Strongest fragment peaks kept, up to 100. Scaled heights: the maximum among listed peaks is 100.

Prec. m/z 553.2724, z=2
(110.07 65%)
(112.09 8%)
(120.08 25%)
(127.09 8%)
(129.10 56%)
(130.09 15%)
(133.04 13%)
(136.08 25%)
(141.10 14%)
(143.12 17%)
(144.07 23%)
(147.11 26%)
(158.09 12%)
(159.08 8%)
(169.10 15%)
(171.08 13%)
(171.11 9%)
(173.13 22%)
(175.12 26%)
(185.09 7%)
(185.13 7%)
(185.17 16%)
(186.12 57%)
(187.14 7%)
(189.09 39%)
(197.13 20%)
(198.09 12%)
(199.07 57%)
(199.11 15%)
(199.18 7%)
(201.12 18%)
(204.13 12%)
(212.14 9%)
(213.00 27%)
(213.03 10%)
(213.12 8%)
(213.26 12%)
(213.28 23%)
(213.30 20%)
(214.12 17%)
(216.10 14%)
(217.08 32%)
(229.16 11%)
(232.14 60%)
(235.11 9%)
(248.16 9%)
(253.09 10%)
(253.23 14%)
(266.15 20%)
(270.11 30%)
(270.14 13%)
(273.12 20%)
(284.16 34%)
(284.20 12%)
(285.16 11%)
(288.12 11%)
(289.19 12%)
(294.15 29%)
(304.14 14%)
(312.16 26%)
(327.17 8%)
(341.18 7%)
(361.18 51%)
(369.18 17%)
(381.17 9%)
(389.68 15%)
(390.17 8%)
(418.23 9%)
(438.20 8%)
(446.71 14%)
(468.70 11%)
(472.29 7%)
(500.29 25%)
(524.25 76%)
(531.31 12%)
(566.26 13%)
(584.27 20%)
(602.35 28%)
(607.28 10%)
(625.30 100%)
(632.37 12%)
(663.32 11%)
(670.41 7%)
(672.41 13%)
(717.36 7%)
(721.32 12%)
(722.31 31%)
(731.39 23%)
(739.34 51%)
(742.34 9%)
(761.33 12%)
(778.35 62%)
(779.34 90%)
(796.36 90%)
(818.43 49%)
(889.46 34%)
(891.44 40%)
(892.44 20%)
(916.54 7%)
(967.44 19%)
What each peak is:
y1	147.11
y3	289.19
y4	418.23
y5	531.31
y6	602.35
y7	731.39
y8	818.43
y9	889.46
b2	217.08
b3	288.12
y1-H2O	129.10
y1-NH3	130.09
y2-NH3	201.12
b2-H2O	199.07
b3-H2O	270.11
a2	189.09
Candidate: DTASEALEAAK
Estimated probability: 99%
PTMs: none
Molecular formula: C45H76N12O20
Monoisotopic mass: 1104.5299 Da
Mass error: +0.3 ppm
Share of listed intensity explained: 20%
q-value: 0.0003
Protein match: Succinate--CoA ligase [GDP-forming] subunit beta, mitochondrial (suclg2, F1R7X5)
Position in protein: 63-73
Neutral mass: 1104.530 Da
Order not shown by the fragments: D1-T2

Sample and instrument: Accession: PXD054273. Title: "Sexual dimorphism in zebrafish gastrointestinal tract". The sample analysed here came from Danio rerio. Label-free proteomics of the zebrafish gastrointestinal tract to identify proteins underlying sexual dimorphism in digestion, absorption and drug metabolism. The sample: material: gastrointestinal tract. Enzymatic digestion was performed using trypsin. Instrument and fragmentation method: Q Exactive HF, HCD.